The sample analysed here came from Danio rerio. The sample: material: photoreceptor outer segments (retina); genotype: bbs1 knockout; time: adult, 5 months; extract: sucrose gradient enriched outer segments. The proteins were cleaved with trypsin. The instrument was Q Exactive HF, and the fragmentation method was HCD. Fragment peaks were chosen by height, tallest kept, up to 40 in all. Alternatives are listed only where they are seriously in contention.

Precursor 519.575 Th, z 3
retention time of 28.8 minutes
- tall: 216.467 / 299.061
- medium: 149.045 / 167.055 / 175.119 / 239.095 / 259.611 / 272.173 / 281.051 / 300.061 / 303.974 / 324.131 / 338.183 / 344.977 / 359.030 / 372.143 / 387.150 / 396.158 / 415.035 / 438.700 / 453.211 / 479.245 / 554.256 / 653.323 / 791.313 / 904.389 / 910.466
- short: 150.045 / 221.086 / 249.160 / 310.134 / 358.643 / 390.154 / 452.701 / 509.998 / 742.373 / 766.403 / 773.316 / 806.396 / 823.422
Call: HDHQESGLVTDYR
Confidence: 0.99
Alternatives: none close
PTMs: none
Explained intensity: 31%
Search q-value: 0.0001
Neutral mass: 1555.703 Da
Peak identities: y1 175.12, b4 2+ 259.61, b5 2+ 324.13, y2 338.18, b6-H2O 2+ 358.64, b3-H2O 372.14, b7-H2O 2+ 387.15, b3 390.15, b7 2+ 396.16, b8 2+ 452.70, y3 453.21, y4 554.26, y5 653.32, y6 766.40, b7 791.31, y7-NH3 806.40, y7 823.42, b8 904.39, y8 910.47